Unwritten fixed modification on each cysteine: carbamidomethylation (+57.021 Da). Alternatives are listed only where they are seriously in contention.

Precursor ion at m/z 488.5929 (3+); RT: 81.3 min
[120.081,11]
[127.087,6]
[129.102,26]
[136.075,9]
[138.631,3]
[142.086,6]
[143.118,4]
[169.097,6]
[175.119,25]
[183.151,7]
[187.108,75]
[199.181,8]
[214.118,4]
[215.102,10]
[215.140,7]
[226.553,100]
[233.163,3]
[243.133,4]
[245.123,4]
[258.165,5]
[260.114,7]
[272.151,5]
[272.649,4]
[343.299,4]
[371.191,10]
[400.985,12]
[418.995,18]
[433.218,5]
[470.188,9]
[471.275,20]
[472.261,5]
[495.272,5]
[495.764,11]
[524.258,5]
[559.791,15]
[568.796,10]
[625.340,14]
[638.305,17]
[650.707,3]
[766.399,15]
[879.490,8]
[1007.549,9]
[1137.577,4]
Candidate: DVIEQLKNWYR
Estimated probability: 99%
Mods: none
Precursor mass error: +0.0 ppm
Share of listed intensity explained: 45%
Bonds covered: 8 of 10
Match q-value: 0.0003
Taxon: Fervidobacterium changbaicum
Cleavage: one end was not made by the enzyme
Order not shown by the fragments: D1-V2, W9-Y10
Explained peaks: 187.108 a2, 175.119 y1, 638.305 y4, 766.399 y5, 559.791 y8-H2O++, 625.340 y9++, 495.764 y7-NH3++, 215.102 b2, 371.191 int. IEQ, 568.796 y8++, 136.075 Y immonium, 1007.549 y7, 879.490 y6, 215.140 int. IE-CO, 524.258 y3, 243.133 int. IE

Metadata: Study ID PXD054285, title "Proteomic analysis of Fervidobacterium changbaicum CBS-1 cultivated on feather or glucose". The analysed material came from Fervidobacterium changbaicum. Experimental condition: strain: CBS-1; genome: CP026721. Proteolysis was carried out with trypsin. Source instrument: Orbitrap Exploris 480.